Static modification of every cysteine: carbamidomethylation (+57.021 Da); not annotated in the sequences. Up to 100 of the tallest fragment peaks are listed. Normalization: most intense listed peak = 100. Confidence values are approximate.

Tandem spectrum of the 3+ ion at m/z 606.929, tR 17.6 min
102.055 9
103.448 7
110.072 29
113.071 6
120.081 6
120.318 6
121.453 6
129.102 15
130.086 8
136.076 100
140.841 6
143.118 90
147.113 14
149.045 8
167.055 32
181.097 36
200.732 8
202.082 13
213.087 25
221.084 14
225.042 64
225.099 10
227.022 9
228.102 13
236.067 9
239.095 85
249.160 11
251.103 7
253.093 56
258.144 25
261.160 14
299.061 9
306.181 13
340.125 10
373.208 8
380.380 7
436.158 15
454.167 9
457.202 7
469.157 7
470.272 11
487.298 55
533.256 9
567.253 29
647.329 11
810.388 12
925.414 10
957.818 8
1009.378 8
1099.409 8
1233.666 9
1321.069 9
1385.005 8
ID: DHSNLPDDDYCPRSK
Conf.: near certain, 99%
Modifications: only the fixed ones
Elemental formula: C74H111N23O29S
Calculated mass: 1817.7639 Da
Matched intensity: 40%
Bond coverage: 9 of 14
Protein match: Tyrosine-protein kinase BAZ1B (Baz1b, Q9Z277)
Residues: 944-958
Taxon: Mus musculus
Peak identities:
136.076,imm. Y
253.093,b2
487.298,y4
567.253,b5
110.072,imm. H
129.102,y1-H2O
436.158,b4-H2O
147.113,y1
810.388,y6
647.329,y5
470.272,y4-NH3
925.414,y7
340.125,b3
225.099,a2
454.167,b4
1009.378,b9
130.086,y1-NH3

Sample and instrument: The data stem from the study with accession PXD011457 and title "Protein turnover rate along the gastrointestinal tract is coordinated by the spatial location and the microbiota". Sample source (organism): Mus musculus. Sample conditions: fraction: SAX fraction pH 3. Enzyme: trypsin. Fragmentation was carried out by HCD.